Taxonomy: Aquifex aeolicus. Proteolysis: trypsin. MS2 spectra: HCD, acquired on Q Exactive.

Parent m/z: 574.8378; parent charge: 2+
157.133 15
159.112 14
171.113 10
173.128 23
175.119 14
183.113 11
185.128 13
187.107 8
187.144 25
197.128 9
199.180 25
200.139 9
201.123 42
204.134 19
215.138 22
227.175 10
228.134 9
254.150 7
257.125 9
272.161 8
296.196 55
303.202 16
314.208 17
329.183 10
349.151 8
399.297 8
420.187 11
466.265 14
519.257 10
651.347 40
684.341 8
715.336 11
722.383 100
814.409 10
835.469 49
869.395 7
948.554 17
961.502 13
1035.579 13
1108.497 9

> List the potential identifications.
LSLIAGQYVGK
How sure: almost certain, 99%

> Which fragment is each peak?
mz,ion
204.134,y(2)
303.202,y(3)
466.265,y(4)
651.347,y(6)
722.383,y(7)
835.469,y(8)
948.554,y(9)
1035.579,y(10)
201.123,b(2)
314.208,b(3)
187.107,y(2)-NH3
183.113,b(2)-H2O
296.196,b(3)-H2O
173.128,a(2)
157.133,internal-IA-CO
185.128,internal-IA
199.180,internal-LI-CO
227.175,internal-LI
257.125,internal-AGQ
349.151,internal-GQY
420.187,internal-AGQY

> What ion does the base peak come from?
The ion y(7) accounts for m/z 722.383: the last 7 residues (AGQYVGK), charge 1+.

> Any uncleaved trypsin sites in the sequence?
Missed cleavages: none.

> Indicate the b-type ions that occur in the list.
b2 and b3.